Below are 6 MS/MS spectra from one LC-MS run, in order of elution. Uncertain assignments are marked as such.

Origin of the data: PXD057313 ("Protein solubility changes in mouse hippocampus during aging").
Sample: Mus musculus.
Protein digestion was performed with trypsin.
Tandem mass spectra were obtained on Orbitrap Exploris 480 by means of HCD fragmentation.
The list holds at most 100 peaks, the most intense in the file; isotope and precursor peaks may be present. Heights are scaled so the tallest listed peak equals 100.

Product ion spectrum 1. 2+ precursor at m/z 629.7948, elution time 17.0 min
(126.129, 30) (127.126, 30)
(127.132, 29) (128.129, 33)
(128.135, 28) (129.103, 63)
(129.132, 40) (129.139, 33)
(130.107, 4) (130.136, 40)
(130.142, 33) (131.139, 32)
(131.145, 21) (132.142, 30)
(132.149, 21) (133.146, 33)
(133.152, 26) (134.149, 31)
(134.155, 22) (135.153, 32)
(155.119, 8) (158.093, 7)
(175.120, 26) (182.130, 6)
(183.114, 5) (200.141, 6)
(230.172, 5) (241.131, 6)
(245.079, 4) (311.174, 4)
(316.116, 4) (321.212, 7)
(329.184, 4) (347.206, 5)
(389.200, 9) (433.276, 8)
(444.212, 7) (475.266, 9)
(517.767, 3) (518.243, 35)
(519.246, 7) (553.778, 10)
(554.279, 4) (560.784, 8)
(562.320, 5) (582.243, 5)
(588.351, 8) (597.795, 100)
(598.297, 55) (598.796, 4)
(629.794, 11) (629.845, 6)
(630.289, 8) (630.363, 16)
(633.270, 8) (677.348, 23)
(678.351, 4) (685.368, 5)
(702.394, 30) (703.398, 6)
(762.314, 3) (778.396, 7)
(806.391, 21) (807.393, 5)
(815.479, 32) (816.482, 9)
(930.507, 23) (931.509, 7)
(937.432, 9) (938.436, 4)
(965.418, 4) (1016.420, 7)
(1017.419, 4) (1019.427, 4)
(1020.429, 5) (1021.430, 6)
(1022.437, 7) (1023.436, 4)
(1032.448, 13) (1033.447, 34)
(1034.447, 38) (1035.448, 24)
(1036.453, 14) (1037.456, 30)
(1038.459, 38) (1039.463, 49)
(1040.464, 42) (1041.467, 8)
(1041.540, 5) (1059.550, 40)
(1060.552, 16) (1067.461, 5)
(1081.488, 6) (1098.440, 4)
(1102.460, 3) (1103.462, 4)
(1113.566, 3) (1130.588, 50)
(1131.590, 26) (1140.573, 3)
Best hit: (tmtpro)-QEDEMM(ox)R
Confidence in the match: 90%
Lower-ranked matches: none in contention
Modifications: a TMTpro tag on the N-terminus and oxidation on M6
Elemental formula: C43[13C]7H84N12[15N]2O19S2
Error: +7.6 ppm
Share of listed intensity explained: 52%
Protein match: Actin-related protein 2/3 complex subunit 3 (Arpc3, Q9JM76)
Ion assignments: 126.129 = reporter ion, 127.126 = reporter ion, 127.132 = reporter ion, 128.129 = reporter ion, 128.135 = reporter ion, 129.132 = reporter ion, 129.139 = reporter ion, 130.136 = reporter ion, 130.142 = reporter ion, 131.139 = reporter ion, 131.145 = reporter ion, 132.142 = reporter ion, 132.149 = reporter ion, 133.146 = reporter ion, 133.152 = reporter ion, 134.149 = reporter ion, 134.155 = reporter ion, 135.153 = reporter ion, 158.093 = y1-NH3, 175.120 = y1, 389.200 = y3-CH4SO, 433.276 = b1, 518.243 = y4-CH4SO, 519.246 = y4-CH4SO isotope, 562.320 = b2, 582.243 = y4, 597.795 = precursor-CH4SO++, 598.297 = precursor-CH4SO++ isotope, 598.796 = precursor-CH4SO++ 2nd isotope, 629.794 = precursor++, 633.270 = y5-CH4SO, 677.348 = b3, 678.351 = b3 isotope, 762.314 = y6-CH4SO, 778.396 = a4, 806.391 = b4, 807.393 = b4 isotope, 937.432 = b5, 938.436 = b5 isotope

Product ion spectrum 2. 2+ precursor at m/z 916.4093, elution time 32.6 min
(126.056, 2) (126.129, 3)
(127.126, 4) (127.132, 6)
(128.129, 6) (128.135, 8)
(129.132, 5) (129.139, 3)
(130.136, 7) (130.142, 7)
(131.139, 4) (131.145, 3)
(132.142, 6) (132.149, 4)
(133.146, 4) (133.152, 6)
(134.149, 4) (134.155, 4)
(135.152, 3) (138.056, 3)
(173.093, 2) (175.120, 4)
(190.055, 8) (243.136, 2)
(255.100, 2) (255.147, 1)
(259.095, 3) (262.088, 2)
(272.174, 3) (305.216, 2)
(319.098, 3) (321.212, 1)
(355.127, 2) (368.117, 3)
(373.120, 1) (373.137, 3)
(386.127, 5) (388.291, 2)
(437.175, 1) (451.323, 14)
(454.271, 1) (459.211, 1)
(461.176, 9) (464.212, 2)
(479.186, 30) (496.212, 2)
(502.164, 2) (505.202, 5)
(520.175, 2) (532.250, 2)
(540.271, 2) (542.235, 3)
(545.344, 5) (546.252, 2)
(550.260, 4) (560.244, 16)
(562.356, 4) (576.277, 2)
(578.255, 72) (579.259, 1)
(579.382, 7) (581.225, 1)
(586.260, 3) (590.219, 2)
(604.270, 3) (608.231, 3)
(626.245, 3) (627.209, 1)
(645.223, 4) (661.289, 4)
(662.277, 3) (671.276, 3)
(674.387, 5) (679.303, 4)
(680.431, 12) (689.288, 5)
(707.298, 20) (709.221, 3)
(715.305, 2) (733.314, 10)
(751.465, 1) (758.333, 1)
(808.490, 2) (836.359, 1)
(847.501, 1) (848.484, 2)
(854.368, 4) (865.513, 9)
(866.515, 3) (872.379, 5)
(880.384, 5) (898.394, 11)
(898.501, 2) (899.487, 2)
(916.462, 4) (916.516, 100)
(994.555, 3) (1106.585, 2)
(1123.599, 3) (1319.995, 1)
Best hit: (ac)-M(ox)EENM(ox)EEGQTQK(tmtpro)
Confidence in the match: 99%
Lower-ranked matches: none in contention
Modifications: acetylation on the N-terminus, oxidation on M1, oxidation on M5 and a TMTpro tag on K12
Elemental formula: C66[13C]7H119N17[15N]2O31S2
Error: +5.7 ppm
Share of listed intensity explained: 29%
Protein match: Neuronal membrane glycoprotein M6-a (Gpm6a, P35802)
Ion assignments: 126.129 = reporter ion, 127.126 = reporter ion, 127.132 = reporter ion, 128.129 = reporter ion, 128.135 = reporter ion, 129.132 = reporter ion, 129.139 = reporter ion, 130.136 = reporter ion, 130.142 = reporter ion, 131.139 = reporter ion, 131.145 = reporter ion, 132.142 = reporter ion, 132.149 = reporter ion, 133.146 = reporter ion, 133.152 = reporter ion, 134.149 = reporter ion, 134.155 = reporter ion, 135.152 = reporter ion, 190.055 = b1, 255.100 = b2-CH4SO, 305.216 = tag ion, 319.098 = b2, 451.323 = y1, 562.356 = y2-NH3, 579.382 = y2, 645.223 = b5-CH4SO, 680.431 = y3, 709.221 = b5, 808.490 = y4, 847.501 = y5-H2O, 848.484 = y5-NH3, 865.513 = y5, 866.515 = y5 isotope, 994.555 = y6, 1123.599 = y7

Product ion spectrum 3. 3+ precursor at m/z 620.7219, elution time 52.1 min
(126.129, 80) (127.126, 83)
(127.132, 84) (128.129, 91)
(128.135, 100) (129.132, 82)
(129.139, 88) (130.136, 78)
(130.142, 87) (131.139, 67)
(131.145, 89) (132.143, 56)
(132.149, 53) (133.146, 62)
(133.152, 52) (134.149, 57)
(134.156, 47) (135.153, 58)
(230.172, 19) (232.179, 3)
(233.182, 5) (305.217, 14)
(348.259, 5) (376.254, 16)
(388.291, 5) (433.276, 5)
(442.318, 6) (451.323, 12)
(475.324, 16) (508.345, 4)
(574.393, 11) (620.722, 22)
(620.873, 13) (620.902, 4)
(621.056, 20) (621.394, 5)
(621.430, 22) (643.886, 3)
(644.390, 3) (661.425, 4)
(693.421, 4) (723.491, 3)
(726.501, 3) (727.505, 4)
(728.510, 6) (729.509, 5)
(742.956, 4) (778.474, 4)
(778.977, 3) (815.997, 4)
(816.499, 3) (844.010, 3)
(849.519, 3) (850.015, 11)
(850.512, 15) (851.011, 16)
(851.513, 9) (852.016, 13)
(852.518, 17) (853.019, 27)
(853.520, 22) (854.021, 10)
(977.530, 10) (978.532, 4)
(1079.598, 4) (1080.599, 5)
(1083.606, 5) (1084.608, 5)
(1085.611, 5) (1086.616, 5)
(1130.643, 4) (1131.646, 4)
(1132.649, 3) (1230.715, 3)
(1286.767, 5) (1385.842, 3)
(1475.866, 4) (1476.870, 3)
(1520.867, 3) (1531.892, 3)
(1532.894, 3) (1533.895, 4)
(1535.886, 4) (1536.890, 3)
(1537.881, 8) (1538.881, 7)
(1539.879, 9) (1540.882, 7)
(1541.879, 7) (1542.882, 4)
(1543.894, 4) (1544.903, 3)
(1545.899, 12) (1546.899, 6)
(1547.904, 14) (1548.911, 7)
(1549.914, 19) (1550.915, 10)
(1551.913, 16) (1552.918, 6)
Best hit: (tmtpro)-AVVSSNDK(tmtpro)K(tmtpro)
Confidence in the match: 99%
Lower-ranked matches: none in contention
Modifications: a TMTpro tag on the N-terminus, a TMTpro tag on K8 and a TMTpro tag on K9
Elemental formula: C63[13C]21H145N15[15N]6O24
Error: +7.6 ppm
Share of listed intensity explained: 76%
Protein match: Receptor-type tyrosine-protein phosphatase epsilon (Ptpre, P49446)
Ion assignments: 126.129 = reporter ion, 127.126 = reporter ion, 127.132 = reporter ion, 128.129 = reporter ion, 128.135 = reporter ion, 129.132 = reporter ion, 129.139 = reporter ion, 130.136 = reporter ion, 130.142 = reporter ion, 131.139 = reporter ion, 131.145 = reporter ion, 132.143 = reporter ion, 132.149 = reporter ion, 133.146 = reporter ion, 133.152 = reporter ion, 134.149 = reporter ion, 134.156 = reporter ion, 135.153 = reporter ion, 305.217 = tag ion, 348.259 = a1, 376.254 = b1, 442.318 = y2++, 451.323 = y1, 475.324 = b2, 574.393 = b3, 620.722 = precursor+++, 621.056 = precursor+++ isotope, 621.394 = precursor+++ 2nd isotope, 643.886 = y6++, 644.390 = y6++ isotope, 661.425 = b4, 693.421 = y7++, 742.956 = y8++, 977.530 = b7, 978.532 = b7 isotope, 1286.767 = y6, 1385.842 = y7

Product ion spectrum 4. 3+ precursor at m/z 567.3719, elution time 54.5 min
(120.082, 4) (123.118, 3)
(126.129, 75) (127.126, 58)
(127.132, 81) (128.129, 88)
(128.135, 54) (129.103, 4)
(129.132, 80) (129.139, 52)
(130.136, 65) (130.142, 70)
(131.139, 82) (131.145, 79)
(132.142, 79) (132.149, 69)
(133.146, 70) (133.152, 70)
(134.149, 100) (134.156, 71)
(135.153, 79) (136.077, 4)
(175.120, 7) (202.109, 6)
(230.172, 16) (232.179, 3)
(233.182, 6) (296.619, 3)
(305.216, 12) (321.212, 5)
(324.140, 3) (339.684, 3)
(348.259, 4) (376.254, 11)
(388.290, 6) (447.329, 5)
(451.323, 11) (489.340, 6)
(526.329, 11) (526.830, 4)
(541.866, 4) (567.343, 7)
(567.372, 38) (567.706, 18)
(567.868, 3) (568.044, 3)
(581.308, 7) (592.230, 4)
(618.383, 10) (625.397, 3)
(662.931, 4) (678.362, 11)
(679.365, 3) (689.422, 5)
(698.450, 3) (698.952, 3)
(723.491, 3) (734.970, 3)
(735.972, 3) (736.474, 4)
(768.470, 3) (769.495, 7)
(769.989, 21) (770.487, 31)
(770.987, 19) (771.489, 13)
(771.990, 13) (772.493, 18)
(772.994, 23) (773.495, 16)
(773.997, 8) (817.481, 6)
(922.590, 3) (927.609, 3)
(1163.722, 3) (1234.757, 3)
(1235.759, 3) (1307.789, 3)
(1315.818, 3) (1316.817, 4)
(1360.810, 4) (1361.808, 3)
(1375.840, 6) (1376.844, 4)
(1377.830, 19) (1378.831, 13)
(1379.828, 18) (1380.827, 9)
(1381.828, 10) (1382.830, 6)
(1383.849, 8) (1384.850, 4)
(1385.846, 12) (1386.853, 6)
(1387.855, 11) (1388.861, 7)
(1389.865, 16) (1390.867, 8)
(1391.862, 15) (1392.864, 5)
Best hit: (tmtpro)-AIEAQK(tmtpro)K(tmtpro)
Confidence in the match: 70%
Lower-ranked matches: (tmtpro)-ALEAQK(tmtpro)K(tmtpro) (prob. 15%)
Ion assignments under the best match: 126.129 = reporter ion, 127.126 = reporter ion, 127.132 = reporter ion, 128.129 = reporter ion, 128.135 = reporter ion, 129.132 = reporter ion, 129.139 = reporter ion, 130.136 = reporter ion, 130.142 = reporter ion, 131.139 = reporter ion, 131.145 = reporter ion, 132.142 = reporter ion, 132.149 = reporter ion, 133.146 = reporter ion, 133.152 = reporter ion, 134.149 = reporter ion, 134.156 = reporter ion, 135.153 = reporter ion, 305.216 = tag ion, 348.259 = a1, 376.254 = b1, 451.323 = y1, 489.340 = b2, 541.866 = y4++, 567.372 = precursor+++, 567.706 = precursor+++ isotope, 568.044 = precursor+++ 2nd isotope, 618.383 = b3, 625.397 = b6++, 662.931 = y6++, 689.422 = b4, 817.481 = b5

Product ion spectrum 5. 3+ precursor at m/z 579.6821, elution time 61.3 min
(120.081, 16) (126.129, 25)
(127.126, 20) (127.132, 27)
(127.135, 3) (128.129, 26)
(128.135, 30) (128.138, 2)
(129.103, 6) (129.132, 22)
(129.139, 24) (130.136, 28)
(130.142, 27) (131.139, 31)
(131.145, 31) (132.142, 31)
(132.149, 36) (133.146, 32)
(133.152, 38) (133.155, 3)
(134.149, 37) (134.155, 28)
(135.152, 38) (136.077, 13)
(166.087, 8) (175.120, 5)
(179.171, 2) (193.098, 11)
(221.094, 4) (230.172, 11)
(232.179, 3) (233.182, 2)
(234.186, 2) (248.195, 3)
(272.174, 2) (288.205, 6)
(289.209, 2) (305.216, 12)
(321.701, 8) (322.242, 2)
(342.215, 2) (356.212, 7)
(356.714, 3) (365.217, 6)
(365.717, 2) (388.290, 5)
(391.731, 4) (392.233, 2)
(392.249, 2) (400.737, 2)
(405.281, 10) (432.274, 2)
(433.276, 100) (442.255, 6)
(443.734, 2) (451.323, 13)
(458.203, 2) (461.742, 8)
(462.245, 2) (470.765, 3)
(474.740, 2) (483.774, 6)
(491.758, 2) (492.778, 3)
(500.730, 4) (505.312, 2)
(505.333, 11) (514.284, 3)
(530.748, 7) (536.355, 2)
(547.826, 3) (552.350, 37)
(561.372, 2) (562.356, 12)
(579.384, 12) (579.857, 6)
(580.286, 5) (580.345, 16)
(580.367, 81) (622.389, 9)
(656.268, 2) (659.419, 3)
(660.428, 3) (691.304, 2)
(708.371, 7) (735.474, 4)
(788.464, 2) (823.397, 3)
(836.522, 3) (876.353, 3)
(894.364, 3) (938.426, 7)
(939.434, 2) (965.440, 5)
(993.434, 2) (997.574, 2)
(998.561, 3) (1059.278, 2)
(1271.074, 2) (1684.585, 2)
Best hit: (tmtpro)-SLHSATTIGNK(tmtpro)
Confidence in the match: 95%
Lower-ranked matches: none in contention
Modifications: a TMTpro tag on the N-terminus and a TMTpro tag on K11
Elemental formula: C63[13C]14H131N17[15N]4O23
Error: +9.6 ppm
Share of listed intensity explained: 56%
Protein match: Host cell factor 1 (Hcfc1, Q61191)
Ion assignments: 126.129 = reporter ion, 127.126 = reporter ion, 127.132 = reporter ion, 127.135 = reporter ion, 128.129 = reporter ion, 128.135 = reporter ion, 128.138 = reporter ion, 129.132 = reporter ion, 129.139 = reporter ion, 130.136 = reporter ion, 130.142 = reporter ion, 131.139 = reporter ion, 131.145 = reporter ion, 132.142 = reporter ion, 132.149 = reporter ion, 133.146 = reporter ion, 133.152 = reporter ion, 133.155 = reporter ion, 134.149 = reporter ion, 134.155 = reporter ion, 135.152 = reporter ion, 305.216 = tag ion, 321.701 = b3++, 356.212 = b4-H2O++, 356.714 = b4-H2O++ isotope, 365.217 = b4++, 365.717 = b4++ isotope, 391.731 = b5-H2O++, 392.233 = b5-H2O++ isotope, 392.249 = b1, 400.737 = b5++, 442.255 = b6-H2O++, 451.323 = y1, 492.778 = b7-H2O++, 505.333 = b2, 622.389 = y3, 735.474 = y4, 836.522 = y5

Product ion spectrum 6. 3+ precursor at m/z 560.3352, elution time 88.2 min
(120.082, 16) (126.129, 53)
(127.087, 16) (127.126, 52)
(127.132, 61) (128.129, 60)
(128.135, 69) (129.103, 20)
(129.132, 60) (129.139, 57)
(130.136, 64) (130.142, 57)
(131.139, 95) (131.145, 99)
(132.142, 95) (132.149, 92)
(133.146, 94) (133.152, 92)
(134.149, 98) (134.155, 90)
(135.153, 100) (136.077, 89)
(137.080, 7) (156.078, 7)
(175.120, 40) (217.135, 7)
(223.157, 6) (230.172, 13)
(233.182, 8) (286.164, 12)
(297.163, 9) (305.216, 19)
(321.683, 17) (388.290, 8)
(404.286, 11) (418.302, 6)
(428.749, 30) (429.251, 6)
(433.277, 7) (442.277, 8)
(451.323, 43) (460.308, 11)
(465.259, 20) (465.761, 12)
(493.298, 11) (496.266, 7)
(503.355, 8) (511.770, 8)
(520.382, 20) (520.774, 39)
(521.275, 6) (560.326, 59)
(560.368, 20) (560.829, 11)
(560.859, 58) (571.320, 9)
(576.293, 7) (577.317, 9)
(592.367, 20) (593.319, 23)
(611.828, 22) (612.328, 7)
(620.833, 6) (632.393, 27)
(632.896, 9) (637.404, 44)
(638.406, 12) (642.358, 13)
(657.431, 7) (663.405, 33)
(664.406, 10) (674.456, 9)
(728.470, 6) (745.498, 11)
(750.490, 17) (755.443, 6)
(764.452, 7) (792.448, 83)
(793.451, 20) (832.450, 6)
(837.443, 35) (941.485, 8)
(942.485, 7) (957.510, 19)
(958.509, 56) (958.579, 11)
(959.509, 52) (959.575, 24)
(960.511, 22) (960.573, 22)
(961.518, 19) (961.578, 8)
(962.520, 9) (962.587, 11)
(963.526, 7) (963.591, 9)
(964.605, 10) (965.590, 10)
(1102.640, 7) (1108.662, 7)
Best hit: (tmtpro)-STVAEHLWK(tmtpro)
Confidence in the match: 98%
Lower-ranked matches: none in contention
Modifications: a TMTpro tag on the N-terminus and a TMTpro tag on K9
Elemental formula: C65[13C]14H125N15[15N]4O20
Error: +8.2 ppm
Share of listed intensity explained: 61%
Protein match: Gamma-tubulin complex component 4 (Tubgcp4, Q9D4F8)
Ion assignments: 126.129 = reporter ion, 127.126 = reporter ion, 127.132 = reporter ion, 128.129 = reporter ion, 128.135 = reporter ion, 129.132 = reporter ion, 129.139 = reporter ion, 130.136 = reporter ion, 130.142 = reporter ion, 131.139 = reporter ion, 131.145 = reporter ion, 132.142 = reporter ion, 132.149 = reporter ion, 133.146 = reporter ion, 133.152 = reporter ion, 134.149 = reporter ion, 134.155 = reporter ion, 135.153 = reporter ion, 305.216 = tag ion, 451.323 = y1, 465.259 = b6++, 465.761 = b6++ isotope, 493.298 = b2, 592.367 = b3, 637.404 = y2, 638.406 = y2 isotope, 663.405 = b4, 664.406 = b4 isotope, 750.490 = y3, 764.452 = a5, 792.448 = b5, 793.451 = b5 isotope